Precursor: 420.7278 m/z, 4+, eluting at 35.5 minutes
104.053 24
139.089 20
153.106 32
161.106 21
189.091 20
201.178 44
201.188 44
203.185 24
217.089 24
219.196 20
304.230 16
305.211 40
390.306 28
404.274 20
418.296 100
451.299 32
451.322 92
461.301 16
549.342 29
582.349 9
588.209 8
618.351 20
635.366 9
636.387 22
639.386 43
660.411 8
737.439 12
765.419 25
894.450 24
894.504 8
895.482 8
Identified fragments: 104.053 (Imm-M) | 305.211 (whole tag) | 390.306 (a_1) | 418.296 (b_1) | 451.322 (y_1) | 549.342 (b_2) | 582.349 (y_2) | 618.351 (b_3-H2O) | 636.387 (b_3) | 639.386 (y_3) | 765.419 (b_4) | 894.450 (b_5)
Assignment: [+304.2054]-IMSEEFGMK[+304.2054] 0.99
PTMs: an iTRAQ 8-plex tag on the N-terminus and an iTRAQ 8-plex tag on K9 | Molecular formula: C60[13C]14H122N16[15N]2O21S2 | Calculated monoisotopic mass: 1678.8884 Da | Mass error: -3.7 ppm | Explained intensity: 54% | Bond coverage: 8 of 8 | Source protein: Glutamate dehydrogenase (TEU_05665, A0A097QTR2) | Location: 231-239 | Species: Thermococcus eurythermalis

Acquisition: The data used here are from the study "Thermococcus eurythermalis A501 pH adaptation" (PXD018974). Source species: Thermococcus eurythermalis. Cells lysed in urea/thiourea/CHAPS buffer, reduced, alkylated and acetone-precipitated; trypsin digest; 8-plex iTRAQ labelling; SCX fractionation into 20 fractions; nano-LC C18 reversed-phase, TripleTOF 5600, IDA positive mode. Recorded for this sample: strain: A501; material: cells; medium: Thermococcales rich medium; time: mid-exponential phase; mixed conditions: pH 4, pH 7 (control), pH 9; genome: CP008887-CP008888. The proteins underwent trypsin digestion. Note that the instrument was TripleTOF 5600.